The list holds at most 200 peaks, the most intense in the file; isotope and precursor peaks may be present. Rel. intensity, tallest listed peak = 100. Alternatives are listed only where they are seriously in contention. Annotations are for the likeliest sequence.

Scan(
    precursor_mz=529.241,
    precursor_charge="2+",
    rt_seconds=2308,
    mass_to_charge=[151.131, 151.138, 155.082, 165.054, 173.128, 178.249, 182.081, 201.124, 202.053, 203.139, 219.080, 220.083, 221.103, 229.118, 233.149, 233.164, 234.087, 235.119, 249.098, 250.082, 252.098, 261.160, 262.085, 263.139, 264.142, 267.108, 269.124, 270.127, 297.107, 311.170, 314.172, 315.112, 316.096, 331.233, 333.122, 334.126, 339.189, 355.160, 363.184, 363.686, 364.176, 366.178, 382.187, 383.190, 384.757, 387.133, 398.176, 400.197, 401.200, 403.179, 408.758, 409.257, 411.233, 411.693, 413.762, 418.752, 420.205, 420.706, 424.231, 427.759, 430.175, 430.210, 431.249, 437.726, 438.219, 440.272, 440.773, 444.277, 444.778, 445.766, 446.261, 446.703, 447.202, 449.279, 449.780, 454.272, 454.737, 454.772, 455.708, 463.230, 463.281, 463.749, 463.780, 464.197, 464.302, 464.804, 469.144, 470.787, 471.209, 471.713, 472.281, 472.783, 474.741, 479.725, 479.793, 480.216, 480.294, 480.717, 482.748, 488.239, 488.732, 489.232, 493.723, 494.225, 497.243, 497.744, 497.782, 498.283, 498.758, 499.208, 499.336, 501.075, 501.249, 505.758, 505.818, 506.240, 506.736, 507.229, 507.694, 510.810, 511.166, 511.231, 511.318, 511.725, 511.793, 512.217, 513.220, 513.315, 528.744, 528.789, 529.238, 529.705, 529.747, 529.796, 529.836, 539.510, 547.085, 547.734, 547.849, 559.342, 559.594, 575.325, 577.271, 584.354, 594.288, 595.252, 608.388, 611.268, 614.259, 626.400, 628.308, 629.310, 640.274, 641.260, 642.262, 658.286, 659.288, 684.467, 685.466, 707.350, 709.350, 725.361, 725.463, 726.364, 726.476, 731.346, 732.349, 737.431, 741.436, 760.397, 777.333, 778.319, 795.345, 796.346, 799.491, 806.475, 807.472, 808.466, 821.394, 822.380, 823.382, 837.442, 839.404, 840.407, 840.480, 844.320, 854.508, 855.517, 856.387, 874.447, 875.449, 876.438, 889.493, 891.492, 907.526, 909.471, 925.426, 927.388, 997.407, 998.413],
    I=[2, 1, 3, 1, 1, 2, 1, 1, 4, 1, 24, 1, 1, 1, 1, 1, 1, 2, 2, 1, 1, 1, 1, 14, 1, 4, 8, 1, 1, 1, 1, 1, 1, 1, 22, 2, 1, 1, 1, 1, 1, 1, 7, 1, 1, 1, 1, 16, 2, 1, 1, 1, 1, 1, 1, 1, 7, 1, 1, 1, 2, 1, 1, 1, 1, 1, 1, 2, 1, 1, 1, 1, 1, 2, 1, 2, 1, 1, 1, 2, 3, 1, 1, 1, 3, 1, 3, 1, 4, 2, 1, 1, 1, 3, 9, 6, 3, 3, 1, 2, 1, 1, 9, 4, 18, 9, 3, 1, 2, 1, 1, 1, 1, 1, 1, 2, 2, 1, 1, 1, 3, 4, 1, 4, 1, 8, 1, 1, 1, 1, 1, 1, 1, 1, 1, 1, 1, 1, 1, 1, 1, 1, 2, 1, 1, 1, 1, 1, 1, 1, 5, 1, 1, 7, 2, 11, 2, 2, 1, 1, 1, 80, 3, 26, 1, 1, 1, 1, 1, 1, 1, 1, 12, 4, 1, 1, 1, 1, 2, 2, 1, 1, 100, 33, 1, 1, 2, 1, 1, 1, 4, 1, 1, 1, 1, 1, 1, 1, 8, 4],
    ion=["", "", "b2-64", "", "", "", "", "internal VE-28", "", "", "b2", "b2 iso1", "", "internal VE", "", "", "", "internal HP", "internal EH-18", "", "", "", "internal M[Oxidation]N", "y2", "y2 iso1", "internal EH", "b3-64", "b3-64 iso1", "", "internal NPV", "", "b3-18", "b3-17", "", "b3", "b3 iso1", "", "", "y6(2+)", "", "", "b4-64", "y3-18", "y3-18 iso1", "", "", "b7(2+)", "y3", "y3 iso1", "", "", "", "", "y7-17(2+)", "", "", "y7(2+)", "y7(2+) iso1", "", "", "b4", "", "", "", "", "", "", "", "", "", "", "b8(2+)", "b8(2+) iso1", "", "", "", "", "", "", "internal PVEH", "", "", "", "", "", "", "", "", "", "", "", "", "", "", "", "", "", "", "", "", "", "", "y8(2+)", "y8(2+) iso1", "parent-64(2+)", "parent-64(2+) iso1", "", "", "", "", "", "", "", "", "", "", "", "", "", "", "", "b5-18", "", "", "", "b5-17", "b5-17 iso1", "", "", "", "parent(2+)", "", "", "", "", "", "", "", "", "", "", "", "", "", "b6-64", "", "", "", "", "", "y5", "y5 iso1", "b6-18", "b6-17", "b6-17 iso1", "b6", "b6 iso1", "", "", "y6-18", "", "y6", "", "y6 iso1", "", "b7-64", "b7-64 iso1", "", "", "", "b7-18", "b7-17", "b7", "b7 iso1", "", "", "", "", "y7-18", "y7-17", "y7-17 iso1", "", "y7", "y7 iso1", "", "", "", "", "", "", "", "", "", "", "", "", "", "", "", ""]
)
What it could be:
#1 AM[Oxidation]NPVEHPF	high
PTMs: oxidation on M2; Formula: C47H68N12O14S; Calculated monoisotopic mass: 1056.4699 Da; Bond coverage: 7 of 8; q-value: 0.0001; Protein: Large ribosomal subunit protein uL2 (RPL8, P62917); Protein positions: 203-211; Taxon: Homo sapiens; Observed mass: 1056.467 Da

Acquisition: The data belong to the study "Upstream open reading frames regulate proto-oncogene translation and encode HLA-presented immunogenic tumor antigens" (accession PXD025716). Species of origin: Homo sapiens. Take into account that no protease digestion was applied to these peptides. Dissociation method: CID.